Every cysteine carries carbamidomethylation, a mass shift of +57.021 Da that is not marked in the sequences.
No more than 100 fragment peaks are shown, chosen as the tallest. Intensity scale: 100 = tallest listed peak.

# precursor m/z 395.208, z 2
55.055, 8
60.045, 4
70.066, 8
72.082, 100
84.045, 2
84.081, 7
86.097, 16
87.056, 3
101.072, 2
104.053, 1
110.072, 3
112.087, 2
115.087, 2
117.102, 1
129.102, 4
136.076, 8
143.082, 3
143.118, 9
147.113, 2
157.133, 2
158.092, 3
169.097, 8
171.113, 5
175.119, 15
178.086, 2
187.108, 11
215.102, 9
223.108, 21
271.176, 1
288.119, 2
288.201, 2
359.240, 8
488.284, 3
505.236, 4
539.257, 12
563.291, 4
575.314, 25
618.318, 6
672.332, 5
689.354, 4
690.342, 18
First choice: VDSEAIR - 0.90 or VDSEALR - 0.05
Leucine and isoleucine cannot be told apart here.
Modified residues: none; Molecular formula: C32H56N10O13; Theoretical neutral mass: 788.4028 Da; Share of listed intensity explained: 64%; Order taken from the database: none
Labelled peaks (best match): 175.12 y1; 288.20 y2; 359.24 y3; 488.28 y4; 575.31 y5; 690.34 y6; 215.10 b2; 158.09 y1-17; 271.18 y2-17; 672.33 y6-18; 187.11 a2; 288.12 internal SEA; 60.05 immonium S; 72.08 immonium V; 84.05 immonium E-18; 86.10 immonium L/I; 112.09 immonium R-17

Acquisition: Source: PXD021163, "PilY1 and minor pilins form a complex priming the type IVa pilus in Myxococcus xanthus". The material is from Myxococcus xanthus DK 1622. Sample conditions: strain: DK1622 derivative. Cleavage enzyme: trypsin. MS used: Q Exactive.